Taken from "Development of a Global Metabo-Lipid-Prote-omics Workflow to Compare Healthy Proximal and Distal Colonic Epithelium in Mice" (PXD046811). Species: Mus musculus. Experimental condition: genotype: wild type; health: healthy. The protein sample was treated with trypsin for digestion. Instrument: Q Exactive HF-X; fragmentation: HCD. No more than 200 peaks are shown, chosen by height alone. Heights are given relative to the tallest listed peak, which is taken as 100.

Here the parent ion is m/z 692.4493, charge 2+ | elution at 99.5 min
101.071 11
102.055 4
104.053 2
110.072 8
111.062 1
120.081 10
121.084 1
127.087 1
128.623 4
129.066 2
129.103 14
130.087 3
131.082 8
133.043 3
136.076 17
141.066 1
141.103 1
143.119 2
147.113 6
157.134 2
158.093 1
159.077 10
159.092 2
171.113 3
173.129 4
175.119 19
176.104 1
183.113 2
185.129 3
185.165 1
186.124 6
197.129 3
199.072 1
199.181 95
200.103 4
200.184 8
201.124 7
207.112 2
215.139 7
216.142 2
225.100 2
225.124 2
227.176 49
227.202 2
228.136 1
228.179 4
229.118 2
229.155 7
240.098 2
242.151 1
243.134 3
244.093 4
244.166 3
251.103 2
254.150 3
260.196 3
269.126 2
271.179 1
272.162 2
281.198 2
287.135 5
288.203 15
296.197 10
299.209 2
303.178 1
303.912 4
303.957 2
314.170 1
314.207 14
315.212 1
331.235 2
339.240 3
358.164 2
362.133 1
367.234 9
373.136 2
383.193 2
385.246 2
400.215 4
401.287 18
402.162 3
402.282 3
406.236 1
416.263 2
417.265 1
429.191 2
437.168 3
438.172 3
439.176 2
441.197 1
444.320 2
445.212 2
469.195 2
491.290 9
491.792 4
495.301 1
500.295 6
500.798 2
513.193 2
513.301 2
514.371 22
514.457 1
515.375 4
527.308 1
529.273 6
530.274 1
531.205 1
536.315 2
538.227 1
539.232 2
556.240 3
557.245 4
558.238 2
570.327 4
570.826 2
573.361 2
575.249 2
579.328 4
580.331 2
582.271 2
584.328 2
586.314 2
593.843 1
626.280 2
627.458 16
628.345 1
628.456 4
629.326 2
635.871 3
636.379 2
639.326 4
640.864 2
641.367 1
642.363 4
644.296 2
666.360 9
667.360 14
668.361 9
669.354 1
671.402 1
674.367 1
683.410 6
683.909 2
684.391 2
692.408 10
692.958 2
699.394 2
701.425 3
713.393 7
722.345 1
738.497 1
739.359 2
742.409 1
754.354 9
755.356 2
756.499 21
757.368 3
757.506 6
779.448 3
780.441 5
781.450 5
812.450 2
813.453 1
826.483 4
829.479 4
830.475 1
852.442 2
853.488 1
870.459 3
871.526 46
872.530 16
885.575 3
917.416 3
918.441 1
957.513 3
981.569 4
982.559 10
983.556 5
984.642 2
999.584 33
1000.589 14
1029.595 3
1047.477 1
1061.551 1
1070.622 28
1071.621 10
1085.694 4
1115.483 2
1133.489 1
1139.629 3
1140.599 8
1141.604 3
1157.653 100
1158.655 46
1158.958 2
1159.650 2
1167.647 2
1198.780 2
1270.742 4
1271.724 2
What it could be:
  GKITVLQLSALLK, probability 0.60
Peak assignments:
* 101.071 = immonium Q
* 129.103 = y1-H2O
* 130.087 = y1-NH3
* 147.113 = y1
* 186.124 = b2
* 260.196 = y2
* 281.198 = b3-H2O
* 299.209 = b3
* 314.207 = y6-NH3 2+
* 444.320 = y4
* 885.575 = y8
* 984.642 = y9
* 1085.694 = y10
* 1198.780 = y11
Probable co-eluting peptide: LLSAQDEILLLR/2 at m/z 692.42, with y1 175.119, b2 227.176, y2 288.203, b4 385.246, y3 401.287, b5 513.301, y4 514.371, y5 627.458, y6 756.499, b7 757.368, b8 870.459, y7 871.526, y8 999.584, y9 1070.622, y10 1157.653, y11 1270.742